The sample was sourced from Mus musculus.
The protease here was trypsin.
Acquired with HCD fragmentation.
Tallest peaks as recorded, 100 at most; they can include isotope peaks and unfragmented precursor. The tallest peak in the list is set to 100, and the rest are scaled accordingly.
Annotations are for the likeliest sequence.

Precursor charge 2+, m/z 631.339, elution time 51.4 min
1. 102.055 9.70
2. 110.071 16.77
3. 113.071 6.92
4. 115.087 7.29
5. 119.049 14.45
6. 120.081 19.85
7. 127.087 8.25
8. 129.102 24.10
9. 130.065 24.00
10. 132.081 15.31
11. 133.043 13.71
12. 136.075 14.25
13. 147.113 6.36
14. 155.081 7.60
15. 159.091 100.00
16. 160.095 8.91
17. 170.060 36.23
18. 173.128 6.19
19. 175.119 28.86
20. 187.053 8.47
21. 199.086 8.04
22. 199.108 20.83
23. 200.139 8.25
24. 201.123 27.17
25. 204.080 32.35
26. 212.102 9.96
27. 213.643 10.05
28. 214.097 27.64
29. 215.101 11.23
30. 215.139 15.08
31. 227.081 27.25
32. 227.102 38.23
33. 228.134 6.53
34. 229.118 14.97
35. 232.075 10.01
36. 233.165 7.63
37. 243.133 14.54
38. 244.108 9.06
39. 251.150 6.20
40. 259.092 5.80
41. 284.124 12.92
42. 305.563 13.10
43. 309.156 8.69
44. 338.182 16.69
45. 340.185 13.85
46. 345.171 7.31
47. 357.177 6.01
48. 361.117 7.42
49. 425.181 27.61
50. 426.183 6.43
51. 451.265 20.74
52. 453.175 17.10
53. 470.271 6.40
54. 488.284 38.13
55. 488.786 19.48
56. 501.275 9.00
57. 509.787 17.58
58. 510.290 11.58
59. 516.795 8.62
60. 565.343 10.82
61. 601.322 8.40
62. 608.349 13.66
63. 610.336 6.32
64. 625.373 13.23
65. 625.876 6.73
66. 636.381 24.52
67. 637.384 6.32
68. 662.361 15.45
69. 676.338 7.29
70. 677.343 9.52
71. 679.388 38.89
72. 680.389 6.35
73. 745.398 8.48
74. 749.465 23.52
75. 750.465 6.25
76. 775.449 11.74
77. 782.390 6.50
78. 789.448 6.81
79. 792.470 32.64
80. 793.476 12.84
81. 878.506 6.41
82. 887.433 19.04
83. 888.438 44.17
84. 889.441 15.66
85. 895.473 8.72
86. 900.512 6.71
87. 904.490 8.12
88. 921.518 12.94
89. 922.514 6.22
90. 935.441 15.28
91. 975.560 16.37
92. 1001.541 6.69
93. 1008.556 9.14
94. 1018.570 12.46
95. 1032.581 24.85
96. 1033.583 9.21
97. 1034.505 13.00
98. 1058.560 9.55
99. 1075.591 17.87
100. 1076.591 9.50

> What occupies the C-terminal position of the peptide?
R = arginine.

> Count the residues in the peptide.
The peptide has 10 residues.

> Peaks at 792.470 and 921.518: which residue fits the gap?
Spacing 129.048 -> glutamate (E), residue mass 129.043.

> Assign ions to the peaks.
175.119 [y1], 338.182 [y2], 451.265 [y3], 608.349 [y4], 679.388 [y5], 792.470 [y6], 921.518 [y7], 1018.570 [y8], 509.787 [y8^2+], 1075.591 [y9], 244.108 [b2], 662.361 [y5-NH3], 775.449 [y6-NH3], 904.490 [y7-NH3], 1001.541 [y8-NH3], 501.275 [y8-NH3^2+], 1058.560 [y9-NH3], 284.124 [internal GPE], 340.185 [internal PEL], 102.055 [imm E], 136.075 [imm Y], 159.091 [imm W], 160.095 [imm W 13C], 510.290 [y8^2+ 13C], 680.389 [y5 13C], 793.476 [y6 13C], 922.514 [y7 13C], 1076.591 [y9 13C]

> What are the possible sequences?
WGPELAR[+0.9840]LYR (prob. 90%)

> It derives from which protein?
Lactadherin (Mfge8, P21956), residues 179 to 188 (not unique: other genes encoding it, 1).

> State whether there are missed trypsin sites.
Zero.

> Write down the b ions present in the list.
b2.

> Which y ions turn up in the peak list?
y1, y2, y3, y4, y5, y6, y7, y8 and y9.